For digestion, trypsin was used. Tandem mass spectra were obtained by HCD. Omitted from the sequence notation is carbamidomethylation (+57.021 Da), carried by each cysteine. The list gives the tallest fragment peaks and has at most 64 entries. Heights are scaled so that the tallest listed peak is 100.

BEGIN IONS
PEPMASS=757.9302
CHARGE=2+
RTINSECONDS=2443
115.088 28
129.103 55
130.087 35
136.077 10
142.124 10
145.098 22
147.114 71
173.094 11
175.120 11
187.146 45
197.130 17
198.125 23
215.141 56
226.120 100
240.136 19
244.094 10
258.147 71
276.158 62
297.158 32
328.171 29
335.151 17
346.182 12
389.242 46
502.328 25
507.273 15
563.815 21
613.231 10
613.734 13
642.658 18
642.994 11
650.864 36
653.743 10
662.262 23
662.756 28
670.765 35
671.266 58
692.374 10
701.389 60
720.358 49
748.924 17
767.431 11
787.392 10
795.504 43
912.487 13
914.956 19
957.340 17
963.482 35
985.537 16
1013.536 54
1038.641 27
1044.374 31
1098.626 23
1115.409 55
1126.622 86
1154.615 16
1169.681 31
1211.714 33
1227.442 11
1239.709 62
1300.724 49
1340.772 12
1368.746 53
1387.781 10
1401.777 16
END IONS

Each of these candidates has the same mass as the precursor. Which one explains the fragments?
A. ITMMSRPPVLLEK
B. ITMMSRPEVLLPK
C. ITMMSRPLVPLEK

A, which is ITMMSRPPVLLEK. Ion matches (b and y): 20 for A, 12 for B and 17 for C.

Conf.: very high
Assignments:
129.103 → y(1)-H2O
130.087 → y(1)-NH3
147.114 → y(1)
187.146 → a(2)
197.130 → b(2)-H2O
215.141 → b(2)
258.147 → y(2)-H2O
276.158 → y(2)
328.171 → b(3)-H2O
346.182 → b(3)
389.242 → y(3)
502.328 → y(4)
507.273 → b(9)++
563.815 → b(10)++
650.864 → y(11)++
701.389 → y(12)++
720.358 → b(6)
748.924 → parent-H2O++
795.504 → y(7)
985.537 → a(9)
1013.536 → b(9)
1038.641 → y(9)
1098.626 → a(10)
1126.622 → b(10)
1169.681 → y(10)
1211.714 → a(11)
1239.709 → b(11)
1300.724 → y(11)
1368.746 → b(12)
1401.777 → y(12)